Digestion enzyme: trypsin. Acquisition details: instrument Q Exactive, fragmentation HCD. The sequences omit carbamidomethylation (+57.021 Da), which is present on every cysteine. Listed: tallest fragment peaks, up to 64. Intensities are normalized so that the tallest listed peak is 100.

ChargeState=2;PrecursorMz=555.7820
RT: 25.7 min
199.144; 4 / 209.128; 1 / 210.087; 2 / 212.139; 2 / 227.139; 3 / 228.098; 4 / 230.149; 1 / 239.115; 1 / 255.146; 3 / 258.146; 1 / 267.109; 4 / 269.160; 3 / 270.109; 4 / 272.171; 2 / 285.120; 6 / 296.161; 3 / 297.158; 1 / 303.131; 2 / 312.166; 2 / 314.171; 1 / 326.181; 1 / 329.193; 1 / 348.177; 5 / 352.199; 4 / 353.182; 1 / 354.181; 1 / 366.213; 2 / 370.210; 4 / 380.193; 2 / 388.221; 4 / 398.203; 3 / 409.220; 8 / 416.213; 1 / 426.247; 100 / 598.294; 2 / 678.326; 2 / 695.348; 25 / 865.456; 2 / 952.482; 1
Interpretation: GTSGLPGDPGPR - 0.99
Elemental formula: C46H75N15O17
Calculated monoisotopic mass: 1109.5465 Da
Precursor error: +2.6 ppm
Intensity explained: 81%
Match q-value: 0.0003
Fragment annotation: 272.171 is y2, 329.193 is y3, 426.247 is y4, 598.294 is y6, 695.348 is y7, 348.177 is y7++, 865.456 is y9, 952.482 is y10, 303.131 is b4, 416.213 is b5, 255.146 is y2-NH3, 312.166 is y3-NH3, 409.220 is y4-NH3, 678.326 is y7-NH3, 228.098 is b3-H2O, 285.120 is b4-H2O, 398.203 is b5-H2O, 388.221 is a5, 258.146 is int. SGL, 270.109 is int. PGD